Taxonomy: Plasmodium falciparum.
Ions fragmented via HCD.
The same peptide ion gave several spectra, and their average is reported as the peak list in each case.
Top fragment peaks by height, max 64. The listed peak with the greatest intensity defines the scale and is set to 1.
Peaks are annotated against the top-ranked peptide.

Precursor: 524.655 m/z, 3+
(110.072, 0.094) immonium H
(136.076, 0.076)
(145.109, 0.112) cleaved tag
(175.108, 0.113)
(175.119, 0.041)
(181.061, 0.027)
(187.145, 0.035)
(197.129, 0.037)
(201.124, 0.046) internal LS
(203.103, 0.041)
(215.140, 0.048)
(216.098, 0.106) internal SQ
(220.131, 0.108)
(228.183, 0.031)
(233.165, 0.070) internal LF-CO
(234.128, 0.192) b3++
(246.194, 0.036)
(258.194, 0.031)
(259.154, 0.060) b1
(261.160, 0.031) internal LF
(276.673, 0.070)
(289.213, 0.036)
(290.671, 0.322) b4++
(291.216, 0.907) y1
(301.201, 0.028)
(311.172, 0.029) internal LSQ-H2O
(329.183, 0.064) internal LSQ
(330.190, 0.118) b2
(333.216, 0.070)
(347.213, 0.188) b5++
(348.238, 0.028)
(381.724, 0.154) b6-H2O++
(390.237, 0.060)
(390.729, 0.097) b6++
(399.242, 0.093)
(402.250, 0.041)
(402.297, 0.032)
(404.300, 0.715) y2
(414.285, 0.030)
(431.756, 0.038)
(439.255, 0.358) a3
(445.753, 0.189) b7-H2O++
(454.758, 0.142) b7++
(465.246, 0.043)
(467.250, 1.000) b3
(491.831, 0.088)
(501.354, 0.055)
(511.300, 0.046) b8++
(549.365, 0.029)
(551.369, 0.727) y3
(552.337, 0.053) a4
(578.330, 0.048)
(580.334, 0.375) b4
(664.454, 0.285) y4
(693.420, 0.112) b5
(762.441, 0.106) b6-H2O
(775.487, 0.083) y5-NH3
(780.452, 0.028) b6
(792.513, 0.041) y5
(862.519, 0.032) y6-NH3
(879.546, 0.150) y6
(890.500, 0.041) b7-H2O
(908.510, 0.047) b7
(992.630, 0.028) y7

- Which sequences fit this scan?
  [iTRAQ4plex]-NAHILSQLFLK[iTRAQ4plex]
Match confidence: 99%

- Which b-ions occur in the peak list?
  b1, b2, b3, b4, b5, b6, b7 and b8.

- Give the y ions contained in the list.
  y1, y2, y3, y4, y5, y6 and y7.